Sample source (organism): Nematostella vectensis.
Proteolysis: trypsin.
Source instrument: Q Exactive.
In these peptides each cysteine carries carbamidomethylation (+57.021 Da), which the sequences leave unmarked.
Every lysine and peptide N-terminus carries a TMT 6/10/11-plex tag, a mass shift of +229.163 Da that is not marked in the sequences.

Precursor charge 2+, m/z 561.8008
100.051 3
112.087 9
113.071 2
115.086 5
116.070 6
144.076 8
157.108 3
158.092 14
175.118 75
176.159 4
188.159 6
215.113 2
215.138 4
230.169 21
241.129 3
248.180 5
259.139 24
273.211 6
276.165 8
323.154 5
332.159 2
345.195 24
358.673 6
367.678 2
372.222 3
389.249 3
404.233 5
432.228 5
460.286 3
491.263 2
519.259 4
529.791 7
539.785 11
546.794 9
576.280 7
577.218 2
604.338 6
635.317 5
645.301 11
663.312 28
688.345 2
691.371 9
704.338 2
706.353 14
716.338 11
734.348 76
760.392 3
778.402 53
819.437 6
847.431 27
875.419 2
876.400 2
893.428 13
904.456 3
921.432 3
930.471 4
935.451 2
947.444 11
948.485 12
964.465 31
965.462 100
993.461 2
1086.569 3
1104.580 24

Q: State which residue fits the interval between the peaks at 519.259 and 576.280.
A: Observed difference: 57.021. Matching residue: glycine (G). Residue mass: 57.021.

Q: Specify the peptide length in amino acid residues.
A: Residues: 9.

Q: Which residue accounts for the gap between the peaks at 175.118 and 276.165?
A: The step is 101.047; threonine (T) has residue mass 101.048 and matches it.

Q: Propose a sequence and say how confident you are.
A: DSSGSAITR
Estimated confidence: firm

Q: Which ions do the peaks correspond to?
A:
  112.087 imm R-NH3
  157.108 y1-H2O
  158.092 y1-NH3
  175.118 y1
  215.138 internal-IT
  230.169 tag ion
  259.139 y2-NH3
  276.165 y2
  345.195 b1
  372.222 y3-NH3
  389.249 y3
  404.233 a2
  432.228 b2
  460.286 y4
  491.263 a3
  519.259 b3
  576.280 b4
  604.338 y6
  635.317 a5
  645.301 b5-H2O
  663.312 b5
  691.371 y7
  706.353 a6
  716.338 b6-H2O
  734.348 b6
  760.392 y8-H2O
  778.402 y8
  819.437 a7
  847.431 b7
  930.471 b8-H2O
  948.485 b8